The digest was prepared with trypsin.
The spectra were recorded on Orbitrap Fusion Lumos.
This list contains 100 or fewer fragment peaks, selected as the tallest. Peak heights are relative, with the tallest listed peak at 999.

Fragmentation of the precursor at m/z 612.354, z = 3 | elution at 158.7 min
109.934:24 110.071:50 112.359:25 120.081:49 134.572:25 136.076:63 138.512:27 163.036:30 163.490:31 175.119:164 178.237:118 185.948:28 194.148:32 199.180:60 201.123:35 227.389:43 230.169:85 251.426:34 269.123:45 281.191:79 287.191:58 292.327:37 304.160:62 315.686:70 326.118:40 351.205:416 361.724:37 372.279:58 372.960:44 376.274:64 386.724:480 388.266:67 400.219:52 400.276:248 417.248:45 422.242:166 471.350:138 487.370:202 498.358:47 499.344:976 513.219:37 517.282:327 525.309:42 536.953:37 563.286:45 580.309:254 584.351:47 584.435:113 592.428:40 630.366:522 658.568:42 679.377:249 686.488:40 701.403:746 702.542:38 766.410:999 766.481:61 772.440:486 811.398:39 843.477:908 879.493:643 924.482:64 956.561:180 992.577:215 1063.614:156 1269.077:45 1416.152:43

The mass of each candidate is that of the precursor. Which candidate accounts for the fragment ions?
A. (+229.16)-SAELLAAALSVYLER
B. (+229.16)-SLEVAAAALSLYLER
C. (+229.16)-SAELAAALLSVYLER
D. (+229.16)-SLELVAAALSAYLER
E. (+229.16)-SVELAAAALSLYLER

Best fit: C

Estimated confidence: 99%
Fragment assignments: imm. Y (136.08) | y1 (175.12) | internal-LS (201.12) | whole tag (230.17) | y2 (304.16) | y3-NH3 (400.22) | y3 (417.25) | b3 (517.28) | y4-NH3 (563.29) | y4 (580.31) | b4 (630.37) | y5 (679.38) | b5 (701.40) | y6 (766.41) | b6 (772.44) | b7 (843.48) | y7 (879.49) | b8 (956.56) | y8 (992.58) | y9 (1063.61)